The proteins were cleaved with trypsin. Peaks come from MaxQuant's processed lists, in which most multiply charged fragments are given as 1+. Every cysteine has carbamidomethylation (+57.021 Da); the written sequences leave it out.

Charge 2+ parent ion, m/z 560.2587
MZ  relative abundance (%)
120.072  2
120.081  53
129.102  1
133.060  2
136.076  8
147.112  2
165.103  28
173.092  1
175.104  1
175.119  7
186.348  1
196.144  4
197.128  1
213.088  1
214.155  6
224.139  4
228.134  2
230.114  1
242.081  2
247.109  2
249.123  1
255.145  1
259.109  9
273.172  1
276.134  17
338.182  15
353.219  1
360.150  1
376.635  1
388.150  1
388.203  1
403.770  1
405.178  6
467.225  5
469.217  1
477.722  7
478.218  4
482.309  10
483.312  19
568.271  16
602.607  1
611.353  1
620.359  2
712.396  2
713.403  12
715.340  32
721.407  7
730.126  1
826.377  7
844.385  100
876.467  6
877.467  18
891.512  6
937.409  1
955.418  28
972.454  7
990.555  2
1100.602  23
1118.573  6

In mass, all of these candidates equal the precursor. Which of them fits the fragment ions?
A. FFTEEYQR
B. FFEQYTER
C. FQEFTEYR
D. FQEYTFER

Pick C, FQEFTEYR.

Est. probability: 99%
Fragment ions:
y1 175.119
y2 338.182
y3 467.225
y4 568.271
y5 715.340
y6 844.385
b2 276.134
b3 405.178
y6-H2O 826.377
y7-NH3 955.418
y7-H2O 2+ 477.722
b2-NH3 259.109
b3-NH3 388.150
int FT 249.123
Imm-F 120.081
Imm-Y 136.076